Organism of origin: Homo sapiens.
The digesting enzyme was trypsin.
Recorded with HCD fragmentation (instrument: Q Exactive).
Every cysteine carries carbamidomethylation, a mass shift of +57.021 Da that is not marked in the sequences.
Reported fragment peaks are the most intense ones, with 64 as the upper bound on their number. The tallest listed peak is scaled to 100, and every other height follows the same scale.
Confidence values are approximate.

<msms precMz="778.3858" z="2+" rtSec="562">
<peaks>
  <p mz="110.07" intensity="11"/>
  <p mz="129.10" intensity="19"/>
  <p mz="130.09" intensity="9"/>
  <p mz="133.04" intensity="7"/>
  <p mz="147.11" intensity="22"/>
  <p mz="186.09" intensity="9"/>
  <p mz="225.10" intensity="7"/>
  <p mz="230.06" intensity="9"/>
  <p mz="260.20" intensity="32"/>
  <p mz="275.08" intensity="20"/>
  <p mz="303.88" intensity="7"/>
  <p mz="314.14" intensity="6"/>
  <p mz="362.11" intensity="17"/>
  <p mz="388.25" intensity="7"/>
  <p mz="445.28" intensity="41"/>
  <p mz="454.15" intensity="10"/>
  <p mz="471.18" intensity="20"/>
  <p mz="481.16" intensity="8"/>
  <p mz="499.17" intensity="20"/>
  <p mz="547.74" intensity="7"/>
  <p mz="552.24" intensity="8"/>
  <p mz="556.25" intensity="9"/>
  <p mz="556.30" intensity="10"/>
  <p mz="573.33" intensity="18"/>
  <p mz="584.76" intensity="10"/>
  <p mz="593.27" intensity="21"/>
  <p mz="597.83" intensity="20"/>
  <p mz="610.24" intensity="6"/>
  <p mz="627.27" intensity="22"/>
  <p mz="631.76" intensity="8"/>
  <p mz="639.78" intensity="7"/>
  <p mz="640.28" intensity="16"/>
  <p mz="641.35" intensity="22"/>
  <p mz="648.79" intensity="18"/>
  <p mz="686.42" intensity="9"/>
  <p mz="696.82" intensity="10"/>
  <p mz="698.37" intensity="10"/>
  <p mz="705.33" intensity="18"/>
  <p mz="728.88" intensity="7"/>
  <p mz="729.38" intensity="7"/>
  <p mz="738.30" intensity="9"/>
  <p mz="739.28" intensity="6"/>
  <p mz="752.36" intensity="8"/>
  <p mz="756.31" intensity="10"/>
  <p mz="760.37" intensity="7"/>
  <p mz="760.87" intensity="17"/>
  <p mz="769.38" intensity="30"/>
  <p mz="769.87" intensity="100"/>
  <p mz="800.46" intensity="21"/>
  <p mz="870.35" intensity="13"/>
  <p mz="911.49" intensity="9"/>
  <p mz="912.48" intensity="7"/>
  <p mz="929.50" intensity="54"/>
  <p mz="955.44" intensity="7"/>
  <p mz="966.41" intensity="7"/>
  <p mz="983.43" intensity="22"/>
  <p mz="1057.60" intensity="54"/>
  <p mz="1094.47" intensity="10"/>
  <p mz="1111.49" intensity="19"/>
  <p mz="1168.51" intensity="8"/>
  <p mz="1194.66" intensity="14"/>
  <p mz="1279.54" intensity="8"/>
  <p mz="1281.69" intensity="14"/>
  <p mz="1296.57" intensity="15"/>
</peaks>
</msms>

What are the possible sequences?
CNSHKENIQGQLK (0.99)

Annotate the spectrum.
{"110.07": "immonium H", "129.10": "y1-H2O", "130.09": "y1-NH3", "133.04": "a1", "147.11": "y1", "186.09": "internal-QG", "225.10": "internal-SH", "260.20": "y2", "275.08": "b2", "314.14": "internal-QGQ", "362.11": "b3", "388.25": "y3", "445.28": "y4", "471.18": "a4", "481.16": "b4-H2O", "499.17": "b4", "547.74": "b9-NH3 2+", "556.25": "b9 2+", "556.30": "y5-NH3", "573.33": "y5", "584.76": "b10 2+", "597.83": "y10 2+", "610.24": "b5-NH3", "627.27": "b5", "639.78": "b11-H2O 2+", "640.28": "b11-NH3 2+", "641.35": "y11 2+", "648.79": "b11 2+", "686.42": "y6", "696.82": "b12-NH3 2+", "698.37": "y12 2+", "705.33": "b12 2+", "738.30": "b6-H2O", "739.28": "b6-NH3", "756.31": "b6", "769.38": "prec-H2O 2+", "769.87": "prec-NH3 2+", "800.46": "y7", "870.35": "b7", "911.49": "y8-H2O", "912.48": "y8-NH3", "929.50": "y8", "955.44": "a8", "966.41": "b8-NH3", "983.43": "b8", "1057.60": "y9", "1094.47": "b9-NH3", "1111.49": "b9", "1168.51": "b10", "1194.66": "y10", "1279.54": "b11-NH3", "1281.69": "y11", "1296.57": "b11"}

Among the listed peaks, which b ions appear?
b2, b3, b4, b5, b6, b7, b8, b9, b10, b11 and b12.

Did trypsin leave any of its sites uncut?
1 missed, following K5.

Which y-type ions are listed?
y1, y2, y3, y4, y5, y6, y7, y8, y9, y10, y11 and y12.

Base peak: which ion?
The annotation at m/z 769.87 is prec-NH3 2+, which stands for the whole peptide after loss of ammonia.